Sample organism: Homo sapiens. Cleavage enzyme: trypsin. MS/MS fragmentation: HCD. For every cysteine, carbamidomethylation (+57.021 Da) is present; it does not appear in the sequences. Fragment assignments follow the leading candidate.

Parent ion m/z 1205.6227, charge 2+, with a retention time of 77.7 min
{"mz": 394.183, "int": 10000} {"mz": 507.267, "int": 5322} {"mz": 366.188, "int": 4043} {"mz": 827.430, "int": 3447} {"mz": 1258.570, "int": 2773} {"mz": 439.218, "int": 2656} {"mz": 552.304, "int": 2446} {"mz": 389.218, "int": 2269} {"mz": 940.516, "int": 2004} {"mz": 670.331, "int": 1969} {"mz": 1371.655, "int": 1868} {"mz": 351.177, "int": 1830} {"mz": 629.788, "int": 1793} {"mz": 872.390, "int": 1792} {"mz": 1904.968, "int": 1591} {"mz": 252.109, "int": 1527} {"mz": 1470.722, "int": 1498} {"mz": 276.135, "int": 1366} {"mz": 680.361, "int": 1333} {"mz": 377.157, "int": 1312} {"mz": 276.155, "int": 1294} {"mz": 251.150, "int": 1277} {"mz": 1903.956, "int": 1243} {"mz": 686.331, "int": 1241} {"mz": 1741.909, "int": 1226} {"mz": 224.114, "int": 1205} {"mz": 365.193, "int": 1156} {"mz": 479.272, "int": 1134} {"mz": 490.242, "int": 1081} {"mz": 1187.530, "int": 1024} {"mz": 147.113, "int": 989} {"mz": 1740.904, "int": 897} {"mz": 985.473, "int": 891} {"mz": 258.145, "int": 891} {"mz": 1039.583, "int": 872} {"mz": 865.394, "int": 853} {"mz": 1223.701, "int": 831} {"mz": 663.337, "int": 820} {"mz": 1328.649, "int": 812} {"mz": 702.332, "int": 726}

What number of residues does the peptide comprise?
20 residues.

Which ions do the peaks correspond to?
y1 = 147.113, NH-CO internal = 224.114, HL internal = 251.150, NH internal = 252.109, y2-H2O = 258.145, FQ internal = 276.135, y2 = 276.155, NHL internal = 365.193, a3 = 366.188, b3-NH3 = 377.157, IFQ internal = 389.218, b3 = 394.183, y3 = 439.218, a4 = 479.272, b4-NH3 = 490.242, b4 = 507.267, y4 = 552.304, b11^2+ = 629.788, y5-NH3 = 663.337, b5 = 670.331, y5 = 680.361, b12^2+ = 686.331, y6 = 827.430, b7 = 872.390, y7 = 940.516, b8 = 985.473, y8 = 1039.583, b10 = 1187.530, y10 = 1223.701, b11 = 1258.570, b12 = 1371.655, b13 = 1470.722, y15 = 1740.904, y15 13C = 1741.909, y16 = 1903.956, y16 13C = 1904.968

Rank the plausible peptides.
(carb)-VNHLYSDLSDALVIFQLYEK - confident, 99%